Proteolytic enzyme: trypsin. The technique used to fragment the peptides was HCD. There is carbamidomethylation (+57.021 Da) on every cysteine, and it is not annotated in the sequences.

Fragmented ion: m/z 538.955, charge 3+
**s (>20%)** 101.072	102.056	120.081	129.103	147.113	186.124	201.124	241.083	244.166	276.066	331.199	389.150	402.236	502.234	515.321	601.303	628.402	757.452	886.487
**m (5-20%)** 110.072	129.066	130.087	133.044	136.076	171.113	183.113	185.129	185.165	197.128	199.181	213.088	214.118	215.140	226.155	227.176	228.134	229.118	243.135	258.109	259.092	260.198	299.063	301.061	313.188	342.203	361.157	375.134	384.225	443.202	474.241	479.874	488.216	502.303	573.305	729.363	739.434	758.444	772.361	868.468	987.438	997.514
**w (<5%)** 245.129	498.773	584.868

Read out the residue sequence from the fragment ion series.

For precursor m/z 538.955 and charge 3+: neutral mass 1613.843 Da.

y ions in order from the C-terminus, measured from water plus a proton (19.018):
y1 147.113: +128.095 = K
y2 244.166: +97.053 = P
y3 331.199: +87.033 = S
y4 402.236: +71.037 = A
y5 515.321: +113.085 = L/I
y6 628.402: +113.081 = L/I
y7 757.452: +129.050 = E
y8 886.487: +129.035 = E
Subtract the last y ion from the whole peptide (MH+): 728.36 = a stretch that the mass alone does not identify

Reading from the N-terminal end, the b series starts at a proton (1.007):
b2 276.066: +275.059 = a gap, perhaps C(+57.02) + D
b3 389.150: +113.084 = L/I
b4 502.234: +113.084 = L/I
b5 601.303: +99.069 = V
b6 729.363: +128.060 = Q

Partial sequence: <275.059>LLVQEELLASPK. L is written for L/I.

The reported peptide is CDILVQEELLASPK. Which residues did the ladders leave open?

275.059 Da is C[Carbamidomethyl]D, whose residues add up to 275.058.
Total: 1613.833 Da calculated, 1613.843 Da from the precursor.

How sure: very strong, 99%
Ions assigned: 389.150 b(3); 502.234 b(4); 244.166 y(2); 628.402 y(6); 515.321 y(5); 331.199 y(3); 102.056 immonium E; 402.236 y(4); 147.113 y(1); 129.103 y(1)-H2O; 886.487 y(8); 276.066 b(2); 101.072 immonium Q; 601.303 b(5); 201.124 int DI-CO; 241.083 int EE-H2O; 757.452 y(7); 384.225 y(4)-H2O; 130.087 y(1)-NH3; 258.109 int QE; 215.140 int EL-CO; 361.157 a(3); 227.176 int IL; 313.188 y(3)-H2O; 573.305 a(5); 226.155 y(2)-H2O; 199.181 int IL-CO; 739.434 y(7)-H2O; 997.514 y(9)-NH3; 474.241 a(4); 185.129 int LA; 259.092 int EE; 229.118 int DI; 133.044 a(1); 729.363 b(6); 228.134 int VQ; 243.135 int EL; 342.203 int DIL; 498.773 y(9)-H2O++